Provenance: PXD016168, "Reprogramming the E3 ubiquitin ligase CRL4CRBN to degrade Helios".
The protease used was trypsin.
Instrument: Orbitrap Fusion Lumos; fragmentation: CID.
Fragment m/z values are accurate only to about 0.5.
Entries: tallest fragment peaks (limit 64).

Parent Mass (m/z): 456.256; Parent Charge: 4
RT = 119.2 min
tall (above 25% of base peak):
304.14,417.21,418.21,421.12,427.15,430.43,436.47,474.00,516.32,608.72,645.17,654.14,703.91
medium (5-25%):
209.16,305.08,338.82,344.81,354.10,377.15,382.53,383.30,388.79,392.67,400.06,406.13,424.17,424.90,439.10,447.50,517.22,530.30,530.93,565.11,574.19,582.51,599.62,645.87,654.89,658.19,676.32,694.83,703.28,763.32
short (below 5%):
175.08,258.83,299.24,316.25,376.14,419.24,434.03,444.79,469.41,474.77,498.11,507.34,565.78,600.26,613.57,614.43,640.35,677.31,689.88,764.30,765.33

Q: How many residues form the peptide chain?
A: The peptide has 13 residues.

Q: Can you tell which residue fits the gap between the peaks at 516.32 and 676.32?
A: Gap of 160.00 observed, consistent with residue mass 160.03 for cysteine (C) with carbamidomethylation.

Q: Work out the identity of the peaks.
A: 175.08 y1, 209.16 y3++, 304.14 y2, 354.10 b7+++, 382.53 y6++, 417.21 y3, 418.21 y3 isotope, 439.10 y7++, 474.00 b6++, 516.32 y4, 517.22 y4 isotope, 530.30 b7++, 565.11 b8-H2O++, 574.19 b8++, 613.57 y10++, 654.14 b9++, 676.32 y5, 763.32 y6, 764.30 y6 isotope

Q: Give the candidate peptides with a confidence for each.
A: [TMT6plex]-MHVLHVLSC[Carbamidomethyl]VIER, 99%

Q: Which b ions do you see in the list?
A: b6, b7, b8 and b9.

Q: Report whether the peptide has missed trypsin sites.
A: Zero missed sites.

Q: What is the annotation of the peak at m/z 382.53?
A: The ion observed at m/z 382.53 is y6++. It represents the last 6 residues (SCVIER), charge 2+.

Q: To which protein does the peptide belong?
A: Importin-11 (IPO11, Q9UI26), residues 578 to 590.